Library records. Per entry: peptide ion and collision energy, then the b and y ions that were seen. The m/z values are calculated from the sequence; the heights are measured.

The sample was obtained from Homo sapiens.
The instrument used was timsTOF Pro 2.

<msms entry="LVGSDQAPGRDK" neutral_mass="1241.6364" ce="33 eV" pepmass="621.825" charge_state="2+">
<x>572.3151 643.3522 771.4108 973.4697 1030.4912</x>
<I>100 79 42 69 33</I>
<annotation>"y5+" "y6+" "y7+" "y9+" "y10+"</annotation>
</msms>

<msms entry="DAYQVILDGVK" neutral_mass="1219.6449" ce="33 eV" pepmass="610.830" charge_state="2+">
<x>350.1347 418.2296 478.1932 531.3137 577.2617 644.3978 690.3457 743.4662 871.5247 1034.5881</x>
<I>53 55 86 52 83 98 58 100 36 36</I>
<annotation>"b3+" "y4+" "b4+" "y5+" "b5+" "y6+" "b6+" "y7+" "y8+" "y9+"</annotation>
</msms>

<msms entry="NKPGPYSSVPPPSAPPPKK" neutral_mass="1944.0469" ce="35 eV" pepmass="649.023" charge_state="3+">
<x>340.1979 411.2476 459.7740 469.3133 508.3004 562.7904 566.3661 611.3168 637.4032 724.4352 744.3675 821.4880 851.9618 918.5407 930.4680 1015.5935</x>
<I>88 100 52 75 100 78 41 13 41 65 7 56 67 48 30 39</I>
<annotation>"b3+" "y8++" "y9++" "y4+" "y10++" "b11++" "y5+" "b12++" "y6+" "y7+" "b7+" "y8+" "y17++" "y9+" "b9+" "y10+"</annotation>
</msms>

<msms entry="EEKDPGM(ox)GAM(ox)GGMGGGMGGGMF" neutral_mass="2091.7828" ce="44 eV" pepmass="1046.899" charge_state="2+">
<x>502.2144 770.2960 803.3240 931.3826 958.3580 1015.3794 1233.4519 1323.5013</x>
<I>100 39 62 57 52 53 62 53</I>
<annotation>"b4+" "y9+" "b7+" "b9+" "y11+" "y12+" "y14+" "b13+"</annotation>
</msms>